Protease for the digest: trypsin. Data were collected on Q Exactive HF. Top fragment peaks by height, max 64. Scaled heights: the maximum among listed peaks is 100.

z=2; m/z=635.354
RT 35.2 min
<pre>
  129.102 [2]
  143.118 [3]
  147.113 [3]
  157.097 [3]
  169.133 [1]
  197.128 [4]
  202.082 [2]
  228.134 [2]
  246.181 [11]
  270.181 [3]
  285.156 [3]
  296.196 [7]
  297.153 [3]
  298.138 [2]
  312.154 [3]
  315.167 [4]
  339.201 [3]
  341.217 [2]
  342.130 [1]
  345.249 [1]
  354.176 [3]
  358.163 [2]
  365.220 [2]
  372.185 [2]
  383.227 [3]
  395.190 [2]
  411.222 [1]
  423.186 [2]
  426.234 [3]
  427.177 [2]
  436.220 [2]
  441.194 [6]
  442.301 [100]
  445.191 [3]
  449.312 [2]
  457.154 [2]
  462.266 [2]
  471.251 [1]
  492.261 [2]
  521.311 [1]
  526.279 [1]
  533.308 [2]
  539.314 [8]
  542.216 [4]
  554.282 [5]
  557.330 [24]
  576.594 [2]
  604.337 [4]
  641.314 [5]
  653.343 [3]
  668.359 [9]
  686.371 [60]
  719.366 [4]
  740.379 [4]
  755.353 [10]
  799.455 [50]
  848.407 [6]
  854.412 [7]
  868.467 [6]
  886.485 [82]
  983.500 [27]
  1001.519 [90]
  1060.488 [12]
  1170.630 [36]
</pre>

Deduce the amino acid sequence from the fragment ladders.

Precursor: m/z 635.354; charge: 2+; neutral mass: 1268.693 Da.

Stepping through the y ions from the C-terminus, beginning from water plus a proton (19.018):
y1 147.113: +128.095 = K
y2 246.181: +99.068 = V
y3 345.249: +99.068 = V
y4 442.301: +97.052 = P
y5 557.330: +115.029 = D
y6 686.371: +129.041 = E
y7 799.455: +113.084 = L/I
y8 886.485: +87.030 = S
y? 1170.630: +284.145 = a gap consistent with F + H, or Q + R
From the final y ion to the full peptide (MH+): 99.07 = V

b series | from N-terminus | start H+ (1.007):
b? 157.097: +156.090 = a gap consistent with R, or G + V
b? 270.181: +113.084 = L/I
b? 471.251: +201.070 = a gap consistent with N + S

Given the precursor mass, the b ion at 157.097 and the y ion at 1170.630 break bonds that are 57.02 apart: G
Given the precursor mass, the b ion at 270.181 and the y ion at 886.485 break bonds that are 114.04 apart: N

Matched to VGLNSIEDPVVK, 1268.698 Da calc. These steps cannot tell L from I.

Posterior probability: 99%
Assigned peaks:
- 129.102: a2
- 147.113: y1
- 157.097: b2
- 169.133: int(PV-CO)
- 197.128: int(PV)
- 202.082: int(NS)
- 228.134: int(LN)
- 246.181: y2
- 270.181: b3
- 285.156: int(GLN)
- 296.196: int(PVV)
- 297.153: int(LNS-H2O)
- 312.154: int(DPV)
- 315.167: int(LNS)
- 342.130: int(EDP)
- 345.249: y3
- 372.185: int(GLNS)
- 411.222: int(DPVV)
- 441.194: int(EDPV)
- 442.301: y4
- 445.191: int(SIED)
- 471.251: b5
- 539.314: y5-H2O
- 557.330: y5
- 668.359: y6-H2O
- 686.371: y6
- 799.455: y7
- 868.467: y8-H2O
- 886.485: y8
- 983.500: y9-NH3
- 1170.630: y11